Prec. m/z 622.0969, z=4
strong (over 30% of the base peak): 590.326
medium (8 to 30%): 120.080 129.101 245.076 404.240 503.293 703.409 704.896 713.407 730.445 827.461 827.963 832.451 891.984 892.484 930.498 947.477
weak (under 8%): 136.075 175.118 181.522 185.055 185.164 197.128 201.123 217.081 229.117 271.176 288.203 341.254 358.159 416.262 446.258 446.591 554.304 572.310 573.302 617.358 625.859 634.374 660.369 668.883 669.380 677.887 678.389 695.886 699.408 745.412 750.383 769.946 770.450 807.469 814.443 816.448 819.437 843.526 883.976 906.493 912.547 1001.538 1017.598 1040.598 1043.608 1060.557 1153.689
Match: KVLSNKIEQLNSAIDEISSQLR
Certainty: very high
Molecular formula: C106H185N31O37 | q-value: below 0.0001 | Neutral mass: 2484.358 Da | Order not fixed by the main ion series: K1-L3, S4-E8
Fragment annotation: 175.12 (y1); 288.20 (y2); 416.26 (y3); 503.29 (y4); 590.33 (y5); 703.41 (y6); 832.45 (y7); 947.48 (y8); 1060.56 (y9); 341.25 (b3); 912.55 (b8); 1040.60 (b9); 1153.69 (b10); 634.37 (b11++); 677.89 (b12++); 713.41 (b13++); 769.95 (b14++); 827.46 (b15++); 891.98 (b16++); 271.18 (y2-NH3); 572.31 (y5-H2O); 573.30 (y5-NH3); 814.44 (y7-H2O); 625.86 (b11-NH3++); 668.88 (b12-H2O++); 669.38 (b12-NH3++); 704.90 (b13-NH3++); 201.12 (internal LS); 217.08 (internal DE-CO); 229.12 (internal ID); 245.08 (internal DE); 358.16 (internal IDE); 678.39 (b12++ isotope); 770.45 (b14++ isotope); 827.96 (b15++ isotope); 892.48 (b16++ isotope)

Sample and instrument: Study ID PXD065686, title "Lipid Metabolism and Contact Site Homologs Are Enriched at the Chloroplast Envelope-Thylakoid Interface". The sample was prepared from Lathyrus oleraceus. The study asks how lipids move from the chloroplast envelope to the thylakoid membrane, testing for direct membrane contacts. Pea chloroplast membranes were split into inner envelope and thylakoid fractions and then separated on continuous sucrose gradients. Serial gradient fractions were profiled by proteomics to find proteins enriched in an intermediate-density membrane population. Sample conditions: material: chloroplast membrane fraction; extract: sucrose gradient membrane fraction, in-gel tryptic digest. Digested with trypsin. The spectra were recorded on Orbitrap Eclipse.